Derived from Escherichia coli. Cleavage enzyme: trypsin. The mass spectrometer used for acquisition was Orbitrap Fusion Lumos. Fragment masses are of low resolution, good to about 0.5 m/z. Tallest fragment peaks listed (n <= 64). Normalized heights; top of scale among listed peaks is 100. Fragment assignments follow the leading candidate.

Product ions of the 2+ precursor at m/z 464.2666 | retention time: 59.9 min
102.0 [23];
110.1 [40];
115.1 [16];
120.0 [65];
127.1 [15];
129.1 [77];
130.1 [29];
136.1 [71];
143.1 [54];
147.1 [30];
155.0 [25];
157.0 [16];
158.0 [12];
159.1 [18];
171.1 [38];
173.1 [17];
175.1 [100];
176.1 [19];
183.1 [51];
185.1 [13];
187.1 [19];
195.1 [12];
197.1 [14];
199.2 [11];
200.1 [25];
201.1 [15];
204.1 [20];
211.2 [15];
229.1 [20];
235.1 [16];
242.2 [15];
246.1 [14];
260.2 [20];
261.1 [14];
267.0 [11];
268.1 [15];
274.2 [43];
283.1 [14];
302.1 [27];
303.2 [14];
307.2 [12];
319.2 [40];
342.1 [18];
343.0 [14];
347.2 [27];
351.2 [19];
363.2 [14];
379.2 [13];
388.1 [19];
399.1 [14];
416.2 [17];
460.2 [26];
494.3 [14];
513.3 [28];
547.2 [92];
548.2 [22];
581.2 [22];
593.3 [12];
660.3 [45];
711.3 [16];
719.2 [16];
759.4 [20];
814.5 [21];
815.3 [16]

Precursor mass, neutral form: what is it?
926.519 Da [(m/z − 1.00728) × 2].

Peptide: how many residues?
Its length is 9 residues.

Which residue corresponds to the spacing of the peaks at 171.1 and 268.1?
For a gap of 97.0, the match is proline (P), with residue mass 97.1.

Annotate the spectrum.
143.1: a2+
157.0: y1-H2O+
171.1: b2+
175.1: y1+
268.1: b3+
274.2: y2+
363.2: b4-H2O+
379.2: y7++
460.2: y4+
547.2: y5+
548.2: y5+ M+1
660.3: y6+
814.5: y8+

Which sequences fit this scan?
  LGPLSGEVR [high]

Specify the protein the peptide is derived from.
Vitamin B12 import ATP-binding protein BtuD (btuD, Q8X5W0), residues 16 to 24.

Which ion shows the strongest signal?
The ion at m/z 175.1 is y1+, corresponding to the last residue (R), charge 1+.

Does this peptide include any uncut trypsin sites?
Zero missed sites.

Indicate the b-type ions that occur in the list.
b2 and b3.